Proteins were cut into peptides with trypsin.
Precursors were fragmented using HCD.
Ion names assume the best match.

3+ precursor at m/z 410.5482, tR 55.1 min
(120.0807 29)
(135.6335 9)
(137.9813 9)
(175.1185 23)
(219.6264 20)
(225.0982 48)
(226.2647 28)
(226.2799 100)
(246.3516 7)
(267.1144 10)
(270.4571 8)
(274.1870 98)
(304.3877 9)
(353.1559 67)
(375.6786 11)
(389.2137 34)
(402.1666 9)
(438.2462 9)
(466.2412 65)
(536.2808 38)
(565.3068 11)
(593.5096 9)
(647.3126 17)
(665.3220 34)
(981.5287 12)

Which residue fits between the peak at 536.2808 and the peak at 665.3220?
A gap of 129.0412 fits glutamate (E), residue mass 129.0426.

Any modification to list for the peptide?
Modifications to report: none.

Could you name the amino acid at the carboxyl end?
R, that is, arginine.

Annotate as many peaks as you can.
y1 +R at 175.1185, y2 +V at 274.1870, y3 +D at 389.2137, y4 +F at 536.2808, y5 +E at 665.3220, b2 +SH at 225.0982, b3 +Q at 353.1559, b4 +L at 466.2412, b5 +V at 565.3068, y5-H2O at 647.3126, a4 at 438.2462, Imm-F at 120.0807

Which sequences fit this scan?
SHQLVEFDVR (confidence 0.99)

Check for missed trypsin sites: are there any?
The peptide contains none.

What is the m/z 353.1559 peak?
The annotation at m/z 353.1559 is b3, which stands for the first 3 residues (SHQ), charge 1+.

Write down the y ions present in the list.
y1, y2, y3, y4 and y5.

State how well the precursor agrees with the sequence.
Calculated m/z: 410.5473; error: +2.2 ppm.